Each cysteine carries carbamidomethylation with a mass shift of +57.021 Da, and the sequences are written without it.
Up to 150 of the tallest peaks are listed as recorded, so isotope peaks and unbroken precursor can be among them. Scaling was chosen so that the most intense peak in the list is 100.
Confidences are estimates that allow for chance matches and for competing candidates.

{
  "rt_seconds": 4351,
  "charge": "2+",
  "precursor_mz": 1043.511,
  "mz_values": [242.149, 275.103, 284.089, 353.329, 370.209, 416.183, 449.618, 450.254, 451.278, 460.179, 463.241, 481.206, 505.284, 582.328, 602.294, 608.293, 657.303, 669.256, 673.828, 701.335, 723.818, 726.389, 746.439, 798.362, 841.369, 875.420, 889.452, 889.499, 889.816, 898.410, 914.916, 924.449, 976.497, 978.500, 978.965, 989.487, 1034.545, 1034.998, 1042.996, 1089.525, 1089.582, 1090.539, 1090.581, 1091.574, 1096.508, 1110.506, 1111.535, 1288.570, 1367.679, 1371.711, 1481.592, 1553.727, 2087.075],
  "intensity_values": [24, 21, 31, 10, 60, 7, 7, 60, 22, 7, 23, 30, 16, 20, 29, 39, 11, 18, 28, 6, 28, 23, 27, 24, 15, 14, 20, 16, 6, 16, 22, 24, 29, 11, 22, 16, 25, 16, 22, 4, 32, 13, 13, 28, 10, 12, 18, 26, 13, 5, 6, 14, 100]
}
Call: LQQYGEDYLSYYITTTK
Certainty: 99%
Mods: none | Formula: C96H140N20O32 | Intensity explained: 28% | Backbone bonds with an ion: 9 of 16 | Protein's organism: Flavobacterium johnsoniae | Observed mass: 2085.007 Da | Residues whose order the peaks leave open: L1-Q2, G5-E6, D7-Y8, Y12-I13, T14-K17
Peak identities: 242.149 b2; 370.209 b3; 450.254 y4; 701.335 b6-H2O; 726.389 y6; 889.452 y7; 976.497 y8; 1034.998 p-NH3++; 1089.582 y9; 1090.581 y9 isotope; 1110.506 b9; 1367.679 y11; 1553.727 y13

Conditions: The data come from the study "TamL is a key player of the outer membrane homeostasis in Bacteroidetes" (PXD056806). The sample analysed here came from Flavobacterium johnsoniae. Cleavage enzyme: trypsin. Instrument of acquisition: timsTOF Pro.